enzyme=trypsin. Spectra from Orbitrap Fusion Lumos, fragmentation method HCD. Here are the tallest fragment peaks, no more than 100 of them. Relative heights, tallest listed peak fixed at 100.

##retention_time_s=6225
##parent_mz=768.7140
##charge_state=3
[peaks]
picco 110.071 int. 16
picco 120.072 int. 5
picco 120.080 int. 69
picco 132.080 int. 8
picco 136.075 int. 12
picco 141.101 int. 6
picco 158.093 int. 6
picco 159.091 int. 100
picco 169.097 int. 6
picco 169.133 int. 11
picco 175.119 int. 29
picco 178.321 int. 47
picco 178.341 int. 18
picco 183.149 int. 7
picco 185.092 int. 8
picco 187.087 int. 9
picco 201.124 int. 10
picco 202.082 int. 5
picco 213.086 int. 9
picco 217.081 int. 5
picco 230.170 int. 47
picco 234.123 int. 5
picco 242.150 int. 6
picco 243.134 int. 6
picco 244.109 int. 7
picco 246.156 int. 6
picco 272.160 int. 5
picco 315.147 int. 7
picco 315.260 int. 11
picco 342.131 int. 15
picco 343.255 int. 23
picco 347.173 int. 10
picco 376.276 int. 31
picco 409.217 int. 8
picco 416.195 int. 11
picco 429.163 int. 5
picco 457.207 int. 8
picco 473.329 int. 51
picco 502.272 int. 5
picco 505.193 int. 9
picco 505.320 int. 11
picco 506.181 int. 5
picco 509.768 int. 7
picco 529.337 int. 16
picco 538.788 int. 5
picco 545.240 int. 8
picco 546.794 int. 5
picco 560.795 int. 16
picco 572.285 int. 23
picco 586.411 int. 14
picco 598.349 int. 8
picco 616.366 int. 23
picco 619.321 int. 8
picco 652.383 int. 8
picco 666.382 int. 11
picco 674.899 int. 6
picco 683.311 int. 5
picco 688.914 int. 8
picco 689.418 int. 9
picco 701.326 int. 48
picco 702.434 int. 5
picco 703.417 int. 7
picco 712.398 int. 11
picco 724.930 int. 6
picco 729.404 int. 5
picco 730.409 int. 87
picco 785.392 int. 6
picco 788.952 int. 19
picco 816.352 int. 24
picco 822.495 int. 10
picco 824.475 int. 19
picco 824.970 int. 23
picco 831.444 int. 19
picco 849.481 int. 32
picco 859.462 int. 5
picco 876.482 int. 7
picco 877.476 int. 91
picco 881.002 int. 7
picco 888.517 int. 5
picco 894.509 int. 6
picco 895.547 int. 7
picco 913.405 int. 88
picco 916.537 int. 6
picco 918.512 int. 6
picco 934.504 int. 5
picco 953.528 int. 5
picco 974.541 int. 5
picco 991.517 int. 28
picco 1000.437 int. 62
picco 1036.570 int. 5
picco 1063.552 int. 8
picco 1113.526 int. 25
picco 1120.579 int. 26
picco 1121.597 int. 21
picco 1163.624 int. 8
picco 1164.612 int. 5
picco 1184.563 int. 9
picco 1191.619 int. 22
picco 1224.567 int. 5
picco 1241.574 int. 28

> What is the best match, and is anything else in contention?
{"(+229.16)-LWSNFWGALSPDEYYAR": 0.99}

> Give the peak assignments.
m/z 120.080: imm. F
m/z 136.075: imm. Y
m/z 158.093: y1-17
m/z 159.091: imm. W
m/z 175.119: y1
m/z 185.092: int SP
m/z 201.124: int LS
m/z 202.082: int SN
m/z 213.086: int PD
m/z 230.170: whole tag
m/z 242.150: int GAL
m/z 244.109: int WG
m/z 246.156: y2
m/z 272.160: int ALS
m/z 315.147: int WGA
m/z 315.260: a1
m/z 342.131: int PDE
m/z 343.255: b1
m/z 409.217: y3
m/z 429.163: int SPDE
m/z 457.207: y7^2
m/z 505.193: int PDEY
m/z 529.337: b2
m/z 572.285: y4
m/z 598.349: b3-18
m/z 616.366: b3
m/z 683.311: y5-18
m/z 701.326: y5
m/z 712.398: b4-18
m/z 730.409: b4
m/z 816.352: y6
m/z 849.481: a5
m/z 859.462: b5-18
m/z 877.476: b5
m/z 913.405: y7
m/z 1000.437: y8
m/z 1063.552: b6
m/z 1113.526: y9
m/z 1120.579: b7
m/z 1163.624: a8
m/z 1184.563: y10
m/z 1191.619: b8
m/z 1224.567: y11-17
m/z 1241.574: y11

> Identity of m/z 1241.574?
The peak at m/z 1241.574 is y11: the last 11 residues (GALSPDEYYAR), charge 1+.

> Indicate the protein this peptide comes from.
Multifunctional procollagen lysine hydroxylase and glycosyltransferase LH3 (PLOD3, O60568), residues 424 to 440.

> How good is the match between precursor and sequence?
Theory gives m/z 768.7144; the error is then -0.5 ppm.